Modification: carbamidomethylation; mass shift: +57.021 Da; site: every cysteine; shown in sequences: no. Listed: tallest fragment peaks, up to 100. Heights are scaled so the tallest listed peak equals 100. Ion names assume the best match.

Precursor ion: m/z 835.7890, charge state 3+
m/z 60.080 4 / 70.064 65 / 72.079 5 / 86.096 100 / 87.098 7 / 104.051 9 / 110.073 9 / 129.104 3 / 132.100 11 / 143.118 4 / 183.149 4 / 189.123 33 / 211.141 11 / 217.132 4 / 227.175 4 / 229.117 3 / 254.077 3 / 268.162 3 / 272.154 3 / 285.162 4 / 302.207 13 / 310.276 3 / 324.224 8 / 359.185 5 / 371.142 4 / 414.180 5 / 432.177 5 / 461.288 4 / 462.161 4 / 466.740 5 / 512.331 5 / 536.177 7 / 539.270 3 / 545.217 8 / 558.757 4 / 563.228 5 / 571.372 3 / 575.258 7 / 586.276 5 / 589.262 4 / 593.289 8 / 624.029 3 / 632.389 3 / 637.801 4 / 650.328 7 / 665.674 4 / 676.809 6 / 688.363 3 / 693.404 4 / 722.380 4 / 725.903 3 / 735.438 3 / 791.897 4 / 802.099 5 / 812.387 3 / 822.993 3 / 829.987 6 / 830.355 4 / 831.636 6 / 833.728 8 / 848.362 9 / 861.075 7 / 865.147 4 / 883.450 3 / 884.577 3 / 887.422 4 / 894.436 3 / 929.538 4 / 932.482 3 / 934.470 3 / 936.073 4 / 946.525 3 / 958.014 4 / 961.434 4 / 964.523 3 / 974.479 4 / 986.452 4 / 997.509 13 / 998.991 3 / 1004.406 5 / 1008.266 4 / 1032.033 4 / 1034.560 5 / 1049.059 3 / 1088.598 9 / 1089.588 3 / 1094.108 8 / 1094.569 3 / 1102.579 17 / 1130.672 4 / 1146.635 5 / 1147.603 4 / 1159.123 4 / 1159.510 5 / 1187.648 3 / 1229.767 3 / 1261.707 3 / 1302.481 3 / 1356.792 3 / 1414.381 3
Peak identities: [(132.100, "y1"), (189.123, "y2"), (302.207, "y3"), (1229.767, "y12"), (563.228, "b6"), (848.362, "b9"), (961.434, "b10"), (997.509, "b20^2"), (1102.579, "b22^2"), (1159.123, "b23^2"), (1187.648, "b24^2"), (414.180, "b5-H2O"), (545.217, "b6-H2O"), (830.355, "b9-H2O"), (1159.510, "b12-H2O"), (183.149, "int(PL-CO)"), (211.141, "int(PL)"), (227.175, "int(II)"), (229.117, "int(ID)"), (461.288, "int(HPLL)"), (70.064, "imm. P"), (72.079, "imm. V"), (86.096, "imm. L/I"), (104.051, "imm. M"), (110.073, "imm. H"), (87.098, "imm. L/I 13C")]
Peptide candidates:
1) AAMGTMDGIIDTVSAVHPLLPLIGL, probability 90%
PTMs: none
Monoisotopic mass: 2504.3383 Da
Precursor mass error: +2.8 ppm
Bonds covered: 8 of 24
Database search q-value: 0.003
Observed mass: 2504.345 Da

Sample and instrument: Material from Morus alba was analysed. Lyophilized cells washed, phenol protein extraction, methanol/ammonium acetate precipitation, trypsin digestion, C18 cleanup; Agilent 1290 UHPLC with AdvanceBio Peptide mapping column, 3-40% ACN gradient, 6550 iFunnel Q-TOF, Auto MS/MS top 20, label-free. Conditions of this sample: material: suspension culture cells; extract: total protein, phenol extraction, tryptic digest; time: 72 h. Peptides were generated by digestion with trypsin. Note that the data were acquired on 6550 iFunnel Q-TOF LC/MS with CID fragmentation.